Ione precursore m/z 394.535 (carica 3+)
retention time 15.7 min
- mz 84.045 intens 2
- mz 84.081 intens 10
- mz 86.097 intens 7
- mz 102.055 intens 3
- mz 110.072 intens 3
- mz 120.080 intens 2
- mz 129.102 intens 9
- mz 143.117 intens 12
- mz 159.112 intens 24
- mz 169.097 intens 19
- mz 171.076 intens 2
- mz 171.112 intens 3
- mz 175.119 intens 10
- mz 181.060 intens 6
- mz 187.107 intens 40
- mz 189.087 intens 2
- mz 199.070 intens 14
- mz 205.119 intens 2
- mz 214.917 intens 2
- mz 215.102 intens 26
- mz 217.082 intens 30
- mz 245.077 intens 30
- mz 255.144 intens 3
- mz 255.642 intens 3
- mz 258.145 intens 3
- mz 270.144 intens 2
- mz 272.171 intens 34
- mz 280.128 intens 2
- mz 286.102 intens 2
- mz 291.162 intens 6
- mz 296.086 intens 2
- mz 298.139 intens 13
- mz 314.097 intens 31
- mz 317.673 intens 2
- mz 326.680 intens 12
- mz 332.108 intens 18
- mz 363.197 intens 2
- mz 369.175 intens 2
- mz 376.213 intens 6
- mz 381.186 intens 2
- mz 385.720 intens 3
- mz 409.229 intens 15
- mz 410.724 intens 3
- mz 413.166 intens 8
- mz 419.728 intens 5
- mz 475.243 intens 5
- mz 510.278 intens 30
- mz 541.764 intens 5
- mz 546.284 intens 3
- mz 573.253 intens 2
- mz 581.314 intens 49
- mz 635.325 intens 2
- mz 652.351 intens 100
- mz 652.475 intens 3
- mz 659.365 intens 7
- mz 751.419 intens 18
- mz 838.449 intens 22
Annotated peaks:
| m/z | ion |
|---|---|
| 175.119 | y1 +R |
| 272.171 | y2 +P |
| 409.229 | y3 +H |
| 205.119 | y3 2+ |
| 510.278 | y4 +T |
| 255.642 | y4 2+ |
| 581.314 | y5 +A |
| 291.162 | y5 2+ |
| 652.351 | y6 +A |
| 326.680 | y6 2+ |
| 751.419 | y7 +V |
| 376.213 | y7 2+ |
| 838.449 | y8 +S |
| 419.728 | y8 2+ |
| 541.764 | y10 2+ +DE |
| 215.102 | b2 +VD |
| 255.144 | y2-NH3 |
| 635.325 | y6-NH3 |
| 317.673 | y6-H2O 2+ |
| 410.724 | y8-H2O 2+ |
| 475.243 | y9-H2O 2+ |
| 413.166 | b4-H2O |
| 187.107 | a2 |
| 143.117 | int(VA-CO) |
| 171.112 | int(VA) |
| 189.087 | int(ES-CO) |
| 199.070 | int(ES-H2O) |
| 217.082 | int(ES) |
| 245.077 | int(DE) |
| 258.145 | int(SVA) |
| 314.097 | int(DES-H2O) |
| 332.108 | int(DES) |
| 381.186 | int(AATH) |
| 84.045 | imm E-H2O |
| 102.055 | imm E |
| 110.072 | imm H |
Peptide: VDESVAATHPR, probability 99%
Molecular formula: C49H80N16O18; Explained intensity: 82%; Bond coverage: 10 of 10; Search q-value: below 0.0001; Observed mass: 1180.583 Da; Order not shown by the fragments: none

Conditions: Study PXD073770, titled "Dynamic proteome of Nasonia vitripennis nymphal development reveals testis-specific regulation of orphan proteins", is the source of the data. Organism: Nasonia vitripennis. For digestion, trypsin was used. Recorded on Q Exactive HF.